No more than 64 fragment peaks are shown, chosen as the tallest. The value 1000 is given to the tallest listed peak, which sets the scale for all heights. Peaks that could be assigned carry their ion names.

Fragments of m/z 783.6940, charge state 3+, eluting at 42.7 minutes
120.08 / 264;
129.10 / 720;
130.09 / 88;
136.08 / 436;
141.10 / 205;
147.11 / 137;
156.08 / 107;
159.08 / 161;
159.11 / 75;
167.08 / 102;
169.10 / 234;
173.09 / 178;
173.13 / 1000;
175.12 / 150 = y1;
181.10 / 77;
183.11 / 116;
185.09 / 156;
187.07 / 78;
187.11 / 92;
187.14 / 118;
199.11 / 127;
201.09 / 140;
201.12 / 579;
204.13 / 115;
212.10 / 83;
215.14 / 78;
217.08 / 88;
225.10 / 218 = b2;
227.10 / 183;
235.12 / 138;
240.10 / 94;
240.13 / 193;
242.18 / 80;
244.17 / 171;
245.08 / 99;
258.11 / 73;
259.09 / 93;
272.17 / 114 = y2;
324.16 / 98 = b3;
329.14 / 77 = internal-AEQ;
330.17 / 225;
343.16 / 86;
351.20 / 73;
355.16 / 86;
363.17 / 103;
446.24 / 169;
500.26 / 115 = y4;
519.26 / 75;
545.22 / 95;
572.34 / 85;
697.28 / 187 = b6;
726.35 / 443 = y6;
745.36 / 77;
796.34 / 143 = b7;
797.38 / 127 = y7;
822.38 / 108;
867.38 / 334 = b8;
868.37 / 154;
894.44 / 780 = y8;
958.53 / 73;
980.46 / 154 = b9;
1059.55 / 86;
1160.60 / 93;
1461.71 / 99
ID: SHVDEEVAIAEQM(+15.99)PAPENNPR
Probability correct: 0.99
Mods: oxidation on M13
Molecular formula: C97H153N29O37S
Theoretical neutral mass: 2348.0703 Da
Share of listed intensity explained: 26%
Bonds covered: 12 of 20
Residues whose order the peaks leave open: S1-H2, D4-E6, A10-M13, P16-E17

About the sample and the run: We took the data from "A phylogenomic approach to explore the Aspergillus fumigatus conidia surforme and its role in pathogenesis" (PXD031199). Sample details: material: conidial surface peptides (trypsin shaving); medium: potato dextrose agar. Cleavage enzyme: trypsin. The instrument was Q Exactive HF.